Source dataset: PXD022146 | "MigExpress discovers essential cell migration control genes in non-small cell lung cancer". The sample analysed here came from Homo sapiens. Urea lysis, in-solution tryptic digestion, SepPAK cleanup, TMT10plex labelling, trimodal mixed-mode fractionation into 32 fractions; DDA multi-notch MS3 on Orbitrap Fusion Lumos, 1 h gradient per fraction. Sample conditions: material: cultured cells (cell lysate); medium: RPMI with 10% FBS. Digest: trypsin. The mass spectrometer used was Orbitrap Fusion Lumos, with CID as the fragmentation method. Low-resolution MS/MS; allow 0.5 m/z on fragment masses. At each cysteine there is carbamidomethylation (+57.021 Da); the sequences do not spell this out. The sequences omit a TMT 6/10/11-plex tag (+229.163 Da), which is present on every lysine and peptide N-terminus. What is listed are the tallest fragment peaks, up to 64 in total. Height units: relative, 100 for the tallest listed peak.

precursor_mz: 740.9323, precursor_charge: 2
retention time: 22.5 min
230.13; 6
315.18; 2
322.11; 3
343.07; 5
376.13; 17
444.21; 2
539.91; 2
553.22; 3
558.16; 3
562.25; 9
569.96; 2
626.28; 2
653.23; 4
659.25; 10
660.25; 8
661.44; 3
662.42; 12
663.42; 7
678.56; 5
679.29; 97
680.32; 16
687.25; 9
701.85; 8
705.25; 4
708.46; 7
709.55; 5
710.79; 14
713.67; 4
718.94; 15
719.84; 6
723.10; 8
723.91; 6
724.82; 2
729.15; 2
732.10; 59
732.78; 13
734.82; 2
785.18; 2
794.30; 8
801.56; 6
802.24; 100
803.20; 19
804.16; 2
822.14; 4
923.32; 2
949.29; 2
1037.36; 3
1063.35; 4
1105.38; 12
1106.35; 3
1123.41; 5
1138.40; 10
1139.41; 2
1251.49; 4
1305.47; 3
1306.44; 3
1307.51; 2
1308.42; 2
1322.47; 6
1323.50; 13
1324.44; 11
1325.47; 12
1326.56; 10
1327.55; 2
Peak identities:
mz,ion
376.13,y1
679.29,y3
794.30,y4
923.32,y5
1037.36,y6
1138.40,y7
343.07,b1
444.21,b2
558.16,b3
687.25,b4
802.24,b5
949.29,b6
1105.38,b7
785.18,b5-NH3
315.18,a1
659.25,a4
732.10,p-H2O++
732.78,p-NH3++
680.32,y3 isotope
803.20,b5 isotope
1106.35,b7 isotope
1139.41,y7 isotope
ID: LTNEDFRK (confidence 0.99)
Molecular formula: C60[13C]8H111N15[15N]2O19
Precursor error: +3.3 ppm
Share of listed intensity explained: 62%
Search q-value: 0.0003
Order not fixed by the main ion series: none